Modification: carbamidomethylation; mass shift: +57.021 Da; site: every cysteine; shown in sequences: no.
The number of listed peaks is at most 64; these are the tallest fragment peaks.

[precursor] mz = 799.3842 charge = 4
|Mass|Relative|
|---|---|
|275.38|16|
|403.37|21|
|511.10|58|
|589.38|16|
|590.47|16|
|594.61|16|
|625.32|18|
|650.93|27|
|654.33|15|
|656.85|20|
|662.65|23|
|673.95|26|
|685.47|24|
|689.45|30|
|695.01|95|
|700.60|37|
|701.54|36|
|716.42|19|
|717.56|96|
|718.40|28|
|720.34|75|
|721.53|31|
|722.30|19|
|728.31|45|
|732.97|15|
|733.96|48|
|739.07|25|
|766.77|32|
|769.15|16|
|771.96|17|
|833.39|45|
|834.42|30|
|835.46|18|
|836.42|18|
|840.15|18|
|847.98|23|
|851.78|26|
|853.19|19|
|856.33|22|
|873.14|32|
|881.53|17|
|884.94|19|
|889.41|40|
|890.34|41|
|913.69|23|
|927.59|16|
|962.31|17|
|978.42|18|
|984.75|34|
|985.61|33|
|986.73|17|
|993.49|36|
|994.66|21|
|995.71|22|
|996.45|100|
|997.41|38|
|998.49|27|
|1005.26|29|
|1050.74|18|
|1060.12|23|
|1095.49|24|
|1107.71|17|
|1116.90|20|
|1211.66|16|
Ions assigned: 403.37: y3 +KQK, 589.38: y5 +AD, 720.34: y6 +M, 833.39: y7 +I, 996.45: y8 +Y, 1095.49: y9 +V, 673.95: y11 2+ +HN, 717.56: y12 2+ +S, 856.33: y14 2+ +YN[Deamidated], 913.69: y15 2+ +N, 889.41: y22 3+, 836.42: b8, 685.47: b12 2+, 881.53: b15 2+ +NYN[Deamidated], 993.49: b17 2+ +SH, 625.32: b6-NH3, 511.10: b5-H2O or y13-H2O 3+, 978.42: y8-H2O or y25-H2O 3+, 1050.74: b18 2+ or y17-H2O 2+, 721.53: y6 isotope, 834.42: y7 isotope, 997.41: y8 isotope
Proposed sequence: EDGNILGHKLEYNYN[Deamidated]SHNVYIMADKQK
Probability: 0.75
Runners-up: EDGNILGHKLEYN[Deamidated]YNSHNVYIMADKQK (prob. 0.15)
Organism: Aequorea victoria
Observed mass: 3193.508 Da

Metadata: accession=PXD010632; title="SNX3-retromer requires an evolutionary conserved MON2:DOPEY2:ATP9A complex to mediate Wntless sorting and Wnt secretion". Sample source (organism): Homo sapiens. The study identifies interaction partners of the retromer-associated sorting nexin SNX3 in human cells to understand how SNX3-retromer sorts the Wnt chaperone Wntless. GFP, GFP-SNX3 and GFP-SNX12 expressing RPE-1 cells were SILAC-labelled, immunoisolated with GFP traps, pooled and analysed together in one multiplexed LC-MS/MS dataset. The proteins were cleaved with trypsin. Acquisition details: instrument LTQ Orbitrap Velos, fragmentation CID. Fragment masses are of low resolution, good to about 0.5 m/z.